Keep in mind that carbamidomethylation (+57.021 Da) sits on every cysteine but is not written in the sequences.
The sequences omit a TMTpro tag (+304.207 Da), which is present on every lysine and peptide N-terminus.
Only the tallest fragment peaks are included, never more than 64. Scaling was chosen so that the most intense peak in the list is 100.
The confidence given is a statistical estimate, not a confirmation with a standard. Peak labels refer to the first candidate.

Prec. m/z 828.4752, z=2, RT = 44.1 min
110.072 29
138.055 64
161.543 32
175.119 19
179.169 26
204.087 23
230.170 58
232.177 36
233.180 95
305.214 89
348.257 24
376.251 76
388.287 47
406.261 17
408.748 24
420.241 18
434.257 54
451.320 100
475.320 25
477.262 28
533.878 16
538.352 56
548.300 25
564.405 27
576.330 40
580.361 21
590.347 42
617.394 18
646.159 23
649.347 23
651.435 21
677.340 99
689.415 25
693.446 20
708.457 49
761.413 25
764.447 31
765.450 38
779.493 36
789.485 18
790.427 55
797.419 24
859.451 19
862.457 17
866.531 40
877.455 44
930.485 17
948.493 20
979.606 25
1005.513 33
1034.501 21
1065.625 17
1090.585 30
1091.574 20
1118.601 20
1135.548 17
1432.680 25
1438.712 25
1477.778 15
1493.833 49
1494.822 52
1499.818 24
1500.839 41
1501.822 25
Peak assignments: 451.320 -> y(1) +K, 538.352 -> y(2) +S, 651.435 -> y(3) +L, 708.457 -> y(4) +G, 779.493 -> y(5) +A, 866.531 -> y(6) +S, 979.606 -> y(7) +L, 434.257 -> b(1) +E, 548.300 -> b(2) +N, 677.340 -> b(3) +E, 790.427 -> b(4) +L, 877.455 -> b(5) +S, 948.493 -> b(6) +A, 1005.513 -> b(7) +G, 1118.601 -> b(8) +L, 859.451 -> b(5)-18, 930.485 -> b(6)-18, 406.261 -> a(1), 649.347 -> a(3), 305.214 -> cleaved tag
Peptide: ENELSAGLSK 0.99
Elemental formula: C59[13C]14H124N14[15N]4O24; Calculated monoisotopic mass: 1654.9387 Da; Mass error: -1.7 ppm; Share of listed intensity explained: 38%; Backbone bonds with an ion: 9 of 9; From protein: Geminin (GMNN, O75496); Position in protein: 41-50; Organism: Homo sapiens; Precursor neutral mass: 1654.936 Da

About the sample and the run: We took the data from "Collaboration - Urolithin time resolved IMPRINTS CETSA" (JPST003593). Organism: Homo sapiens. Recorded for this sample: strain: HEK293; material: cells; fraction: 8. The digesting enzyme was trypsin. Recorded with HCD fragmentation (instrument: Q Exactive).